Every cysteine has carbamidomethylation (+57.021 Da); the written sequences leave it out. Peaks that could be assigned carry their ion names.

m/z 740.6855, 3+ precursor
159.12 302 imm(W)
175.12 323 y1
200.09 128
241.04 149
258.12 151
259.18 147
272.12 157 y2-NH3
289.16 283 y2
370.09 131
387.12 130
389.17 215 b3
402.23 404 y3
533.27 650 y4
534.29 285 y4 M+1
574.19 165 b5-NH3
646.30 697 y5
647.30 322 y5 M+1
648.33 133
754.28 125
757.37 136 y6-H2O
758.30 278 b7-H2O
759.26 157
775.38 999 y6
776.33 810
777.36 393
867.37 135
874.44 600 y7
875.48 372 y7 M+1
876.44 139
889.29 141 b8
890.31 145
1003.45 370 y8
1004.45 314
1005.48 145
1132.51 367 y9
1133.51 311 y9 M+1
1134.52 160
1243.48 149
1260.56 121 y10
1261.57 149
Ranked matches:
1. MAWSDGQLAQEEVELMLNR 99%
Calculated monoisotopic mass: 2219.0351 Da | Precursor mass error: -0.2 ppm | Intensity explained: 66% | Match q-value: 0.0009 | Protein match: Co-chaperone DjlA N-terminal domain-containing protein (Tery_1040, Q117B2) | Species: Trichodesmium erythraeum

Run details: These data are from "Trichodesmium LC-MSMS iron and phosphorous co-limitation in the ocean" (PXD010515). Species: Trichodesmium erythraeum IMS101. Sample details: strain: IMS101. Protease: trypsin. Source instrument: Orbitrap Fusion. The fragment scans are low resolution (about ±0.5 m/z).